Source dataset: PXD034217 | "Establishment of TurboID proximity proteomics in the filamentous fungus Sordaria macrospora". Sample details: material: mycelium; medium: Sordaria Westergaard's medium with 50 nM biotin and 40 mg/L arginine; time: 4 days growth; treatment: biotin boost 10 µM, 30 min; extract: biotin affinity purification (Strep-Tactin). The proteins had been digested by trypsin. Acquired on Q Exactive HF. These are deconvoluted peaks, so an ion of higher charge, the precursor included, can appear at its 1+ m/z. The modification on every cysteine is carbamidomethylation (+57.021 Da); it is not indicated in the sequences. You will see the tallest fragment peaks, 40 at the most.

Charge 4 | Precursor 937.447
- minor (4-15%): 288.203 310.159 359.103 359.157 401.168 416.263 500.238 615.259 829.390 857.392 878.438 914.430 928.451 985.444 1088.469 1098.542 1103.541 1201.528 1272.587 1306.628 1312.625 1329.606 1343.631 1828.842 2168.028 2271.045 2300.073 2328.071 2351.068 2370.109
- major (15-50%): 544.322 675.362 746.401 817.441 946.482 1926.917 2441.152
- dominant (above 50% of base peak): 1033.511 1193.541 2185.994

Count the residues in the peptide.
35 residues.

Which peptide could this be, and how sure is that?
LGDDVDLEQIAAETHGYVGSDIAALCSEAAMQQIR
ID confidence: firm

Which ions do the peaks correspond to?
288.203: y2 | 359.157: internal VGSD | 401.168: b4 | 416.263: y3 | 500.238: b5 | 544.322: y4 | 615.259: b6 | 675.362: y5 | 746.401: y6 | 817.441: y7 | 829.390: a8 | 857.392: b8 | 914.430: b17++ | 946.482: y8 | 985.444: b9 | 1033.511: y9 | 1098.542: b10 | 1193.541: y10 | 1306.628: y11 | 1926.917: b18 | 2185.994: b21 | 2370.109: b23 | 2441.152: b24